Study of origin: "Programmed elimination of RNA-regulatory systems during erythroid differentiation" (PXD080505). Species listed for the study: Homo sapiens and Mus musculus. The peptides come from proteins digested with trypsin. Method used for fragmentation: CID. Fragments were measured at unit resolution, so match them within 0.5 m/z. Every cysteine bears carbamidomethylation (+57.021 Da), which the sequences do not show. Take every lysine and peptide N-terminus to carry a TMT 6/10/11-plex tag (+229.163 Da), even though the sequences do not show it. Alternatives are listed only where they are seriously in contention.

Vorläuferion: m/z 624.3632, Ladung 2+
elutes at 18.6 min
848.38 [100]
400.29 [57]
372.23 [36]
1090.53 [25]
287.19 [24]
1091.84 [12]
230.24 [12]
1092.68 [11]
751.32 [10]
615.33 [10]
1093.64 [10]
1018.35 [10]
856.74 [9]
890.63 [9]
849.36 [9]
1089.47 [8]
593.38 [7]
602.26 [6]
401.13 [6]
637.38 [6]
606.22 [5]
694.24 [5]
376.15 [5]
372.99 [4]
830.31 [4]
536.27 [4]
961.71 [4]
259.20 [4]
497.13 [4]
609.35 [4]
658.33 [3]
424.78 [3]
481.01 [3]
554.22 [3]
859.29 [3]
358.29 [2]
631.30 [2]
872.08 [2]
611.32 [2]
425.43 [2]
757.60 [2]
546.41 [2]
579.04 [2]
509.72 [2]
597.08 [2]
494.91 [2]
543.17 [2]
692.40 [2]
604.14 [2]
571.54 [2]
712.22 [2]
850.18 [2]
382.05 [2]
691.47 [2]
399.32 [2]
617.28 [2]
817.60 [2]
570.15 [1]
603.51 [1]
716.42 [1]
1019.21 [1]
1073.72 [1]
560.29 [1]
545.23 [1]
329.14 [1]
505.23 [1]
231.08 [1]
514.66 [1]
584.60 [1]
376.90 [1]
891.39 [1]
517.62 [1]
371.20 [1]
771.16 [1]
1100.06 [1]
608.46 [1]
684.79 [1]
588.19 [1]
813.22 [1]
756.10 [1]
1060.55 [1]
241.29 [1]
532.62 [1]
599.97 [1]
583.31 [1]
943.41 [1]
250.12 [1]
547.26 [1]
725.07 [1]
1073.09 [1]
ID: GLPGGTCK 0.99
Modified residues: only the fixed ones | Molecular formula: C48[13C]8H96N12[15N]2O15S | Calculated mass: 1246.7109 Da | Matched intensity: 55% | Backbone bonds with an ion: 5 of 7 | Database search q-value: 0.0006 | Observed mass: 1246.712 Da
Peak identities: 259.20 a1, 287.19 b1, 358.29 y1-H2O, 372.23 a2, 400.29 b2, 401.13 b2+i, 424.78 y6²⁺, 497.13 b3, 554.22 b4, 593.38 b5-H2O, 611.32 b5, 615.33 precursor-H2O²⁺, 637.38 y3, 751.32 y5, 830.31 y6-H2O, 848.38 y6, 849.36 y6+i